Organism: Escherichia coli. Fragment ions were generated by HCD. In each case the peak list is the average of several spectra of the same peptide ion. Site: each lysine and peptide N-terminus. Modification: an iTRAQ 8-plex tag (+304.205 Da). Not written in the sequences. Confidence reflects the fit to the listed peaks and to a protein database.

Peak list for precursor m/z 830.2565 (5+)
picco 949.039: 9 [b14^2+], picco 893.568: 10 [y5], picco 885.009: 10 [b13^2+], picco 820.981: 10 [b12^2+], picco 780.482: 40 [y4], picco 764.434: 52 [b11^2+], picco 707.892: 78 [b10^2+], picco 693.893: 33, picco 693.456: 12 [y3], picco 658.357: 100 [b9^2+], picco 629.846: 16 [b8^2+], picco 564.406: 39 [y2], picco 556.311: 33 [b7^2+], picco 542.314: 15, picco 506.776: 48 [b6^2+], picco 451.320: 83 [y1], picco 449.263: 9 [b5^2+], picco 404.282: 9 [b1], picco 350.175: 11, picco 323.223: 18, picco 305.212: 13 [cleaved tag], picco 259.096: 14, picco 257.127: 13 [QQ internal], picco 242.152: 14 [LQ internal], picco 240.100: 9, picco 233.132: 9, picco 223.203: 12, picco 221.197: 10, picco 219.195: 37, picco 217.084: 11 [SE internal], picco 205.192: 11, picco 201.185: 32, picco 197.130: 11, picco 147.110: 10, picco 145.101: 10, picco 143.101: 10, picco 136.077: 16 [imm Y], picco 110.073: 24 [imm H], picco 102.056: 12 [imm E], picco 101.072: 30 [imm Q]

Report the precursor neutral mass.
The expression (m/z − 1.00728) × 5 evaluates to 4146.246 Da.

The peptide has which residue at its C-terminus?
Lysine, symbol K.

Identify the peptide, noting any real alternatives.
VLDHQDVFGVLLQQVGTTGEIHDYTALISELK [0.99]

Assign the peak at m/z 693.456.
It is y3 at m/z 693.456: the last 3 residues (ELK), charge 1+.

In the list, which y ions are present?
y1, y2, y3, y4 and y5.